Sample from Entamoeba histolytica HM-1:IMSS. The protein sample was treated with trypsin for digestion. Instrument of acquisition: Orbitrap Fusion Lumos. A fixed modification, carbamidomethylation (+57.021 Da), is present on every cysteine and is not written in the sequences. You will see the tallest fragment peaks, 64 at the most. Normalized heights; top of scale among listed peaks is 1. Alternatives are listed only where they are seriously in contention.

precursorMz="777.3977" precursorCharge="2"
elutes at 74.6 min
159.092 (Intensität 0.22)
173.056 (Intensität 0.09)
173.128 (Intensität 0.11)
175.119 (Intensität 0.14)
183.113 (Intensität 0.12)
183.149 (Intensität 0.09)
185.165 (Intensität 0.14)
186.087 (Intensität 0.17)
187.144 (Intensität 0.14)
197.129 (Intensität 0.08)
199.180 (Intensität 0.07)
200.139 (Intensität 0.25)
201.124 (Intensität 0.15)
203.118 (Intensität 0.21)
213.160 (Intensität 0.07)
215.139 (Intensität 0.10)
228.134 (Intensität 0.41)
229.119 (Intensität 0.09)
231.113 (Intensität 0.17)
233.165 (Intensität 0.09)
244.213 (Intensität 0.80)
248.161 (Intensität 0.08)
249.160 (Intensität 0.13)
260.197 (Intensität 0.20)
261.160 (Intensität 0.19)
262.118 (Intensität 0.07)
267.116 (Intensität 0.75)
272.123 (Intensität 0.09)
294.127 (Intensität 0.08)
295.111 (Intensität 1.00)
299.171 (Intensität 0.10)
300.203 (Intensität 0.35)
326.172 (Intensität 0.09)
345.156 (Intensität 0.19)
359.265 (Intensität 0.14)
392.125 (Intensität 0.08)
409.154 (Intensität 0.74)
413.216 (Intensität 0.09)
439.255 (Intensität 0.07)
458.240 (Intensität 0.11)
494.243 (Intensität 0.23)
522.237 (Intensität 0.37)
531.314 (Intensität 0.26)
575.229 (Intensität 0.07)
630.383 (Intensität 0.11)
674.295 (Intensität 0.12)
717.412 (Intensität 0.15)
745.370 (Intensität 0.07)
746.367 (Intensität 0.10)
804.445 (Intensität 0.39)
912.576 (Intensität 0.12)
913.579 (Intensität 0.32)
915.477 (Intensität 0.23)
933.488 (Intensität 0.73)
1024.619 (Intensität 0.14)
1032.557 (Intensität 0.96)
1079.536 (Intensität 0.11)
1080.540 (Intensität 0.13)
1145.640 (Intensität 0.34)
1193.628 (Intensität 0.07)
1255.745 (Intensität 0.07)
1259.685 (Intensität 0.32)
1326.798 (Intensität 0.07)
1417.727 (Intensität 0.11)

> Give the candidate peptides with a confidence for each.
M(+15.99)FNIVESSVGDVLK
ID confidence: 99%

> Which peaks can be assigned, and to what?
[(173.056, "internal GD"), (185.165, "internal IV-28"), (200.139, "internal NI-28"), (201.124, "internal VE-28"), (213.160, "internal IV"), (228.134, "internal NI"), (229.119, "internal VE"), (231.113, "b2-64"), (260.197, "y2"), (262.118, "internal FN"), (267.116, "a2"), (272.123, "internal VGD"), (295.111, "b2"), (345.156, "b3-64"), (359.265, "y3"), (392.125, "b3-17"), (409.154, "b3"), (458.240, "y9-18^2+"), (494.243, "a4"), (522.237, "b4"), (531.314, "y5"), (630.383, "y6"), (717.412, "y7"), (804.445, "y8"), (915.477, "y9-18"), (933.488, "y9"), (1032.557, "y10"), (1145.640, "y11"), (1259.685, "y12")]

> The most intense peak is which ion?
At m/z 295.111: b2, corresponding to the first 2 residues (MF), charge 1+.

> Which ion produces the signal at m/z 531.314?
Assignment for m/z 531.314: y5, i.e. the last 5 residues (GDVLK), charge 1+.